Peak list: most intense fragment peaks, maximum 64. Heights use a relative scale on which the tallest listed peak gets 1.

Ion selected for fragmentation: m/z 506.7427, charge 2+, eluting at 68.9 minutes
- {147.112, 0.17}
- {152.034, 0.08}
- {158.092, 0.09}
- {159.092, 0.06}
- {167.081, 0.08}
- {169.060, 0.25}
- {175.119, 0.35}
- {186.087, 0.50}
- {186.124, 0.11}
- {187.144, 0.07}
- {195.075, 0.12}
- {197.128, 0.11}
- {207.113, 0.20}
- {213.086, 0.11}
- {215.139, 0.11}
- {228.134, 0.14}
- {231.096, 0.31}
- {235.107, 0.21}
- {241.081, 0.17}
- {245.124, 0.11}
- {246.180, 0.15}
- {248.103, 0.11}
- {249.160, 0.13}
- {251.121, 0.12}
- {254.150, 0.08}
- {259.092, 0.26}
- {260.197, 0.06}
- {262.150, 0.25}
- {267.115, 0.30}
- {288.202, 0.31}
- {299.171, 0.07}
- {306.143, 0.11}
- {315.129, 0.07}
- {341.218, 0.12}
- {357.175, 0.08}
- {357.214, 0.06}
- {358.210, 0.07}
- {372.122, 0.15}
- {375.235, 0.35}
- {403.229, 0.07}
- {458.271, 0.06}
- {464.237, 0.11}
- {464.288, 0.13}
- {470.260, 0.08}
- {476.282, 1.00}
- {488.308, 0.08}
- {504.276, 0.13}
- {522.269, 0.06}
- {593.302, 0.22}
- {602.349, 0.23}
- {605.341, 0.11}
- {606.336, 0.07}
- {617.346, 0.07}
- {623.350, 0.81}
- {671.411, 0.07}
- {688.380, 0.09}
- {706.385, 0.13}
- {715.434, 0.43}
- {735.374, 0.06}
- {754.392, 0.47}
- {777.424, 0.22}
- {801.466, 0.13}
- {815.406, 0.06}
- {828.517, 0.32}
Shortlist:
#1 EEMFTLSR - 0.99
Modified residues: none
Formula: C43H69N11O15S
Theoretical neutral mass: 1011.4695 Da
Cleavages seen: 6 of 7
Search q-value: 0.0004
Measured neutral mass: 1011.471 Da
Assignments:
- {147.112, 0.17} ?
- {152.034, 0.08} ?
- {158.092, 0.09} y1-NH3
- {159.092, 0.06} ?
- {167.081, 0.08} ?
- {169.060, 0.25} ?
- {175.119, 0.35} y1
- {186.087, 0.50} ?
- {186.124, 0.11} ?
- {187.144, 0.07} internal-TL-CO
- {195.075, 0.12} ?
- {197.128, 0.11} internal-TL-H2O
- {207.113, 0.20} ?
- {213.086, 0.11} ?
- {215.139, 0.11} internal-TL
- {228.134, 0.14} ?
- {231.096, 0.31} a2
- {235.107, 0.21} ?
- {241.081, 0.17} b2-H2O
- {245.124, 0.11} y2-NH3
- {246.180, 0.15} ?
- {248.103, 0.11} ?
- {249.160, 0.13} ?
- {251.121, 0.12} ?
- {254.150, 0.08} ?
- {259.092, 0.26} b2
- {260.197, 0.06} ?
- {262.150, 0.25} y2
- {267.115, 0.30} ?
- {288.202, 0.31} ?
- {299.171, 0.07} ?
- {306.143, 0.11} ?
- {315.129, 0.07} ?
- {341.218, 0.12} ?
- {357.175, 0.08} ?
- {357.214, 0.06} ?
- {358.210, 0.07} y3-NH3
- {372.122, 0.15} b3-H2O
- {375.235, 0.35} y3
- {403.229, 0.07} ?
- {458.271, 0.06} y4-H2O
- {464.237, 0.11} ?
- {464.288, 0.13} ?
- {470.260, 0.08} ?
- {476.282, 1.00} y4
- {488.308, 0.08} ?
- {504.276, 0.13} ?
- {522.269, 0.06} ?
- {593.302, 0.22} ?
- {602.349, 0.23} ?
- {605.341, 0.11} y5-H2O
- {606.336, 0.07} ?
- {617.346, 0.07} ?
- {623.350, 0.81} y5
- {671.411, 0.07} ?
- {688.380, 0.09} ?
- {706.385, 0.13} ?
- {715.434, 0.43} ?
- {735.374, 0.06} ?
- {754.392, 0.47} y6
- {777.424, 0.22} ?
- {801.466, 0.13} ?
- {815.406, 0.06} ?
- {828.517, 0.32} ?
Probably mixed in: GQILNLEVK, 2+, precursor 507.30. Ions: 147.112 (y1), 186.087 (b2), 246.180 (y2), 299.171 (b3), 488.308 (y4), 602.349 (y5), 715.434 (y6), 828.517 (y7)

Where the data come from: Organism(s): Rattus norvegicus. Sample details: material: beta cell line (insulinoma cells); extract: anti-FLAG co-immunoprecipitate, on-bead tryptic digest. Digest: trypsin. Which instrument and fragmentation? Q Exactive and HCD.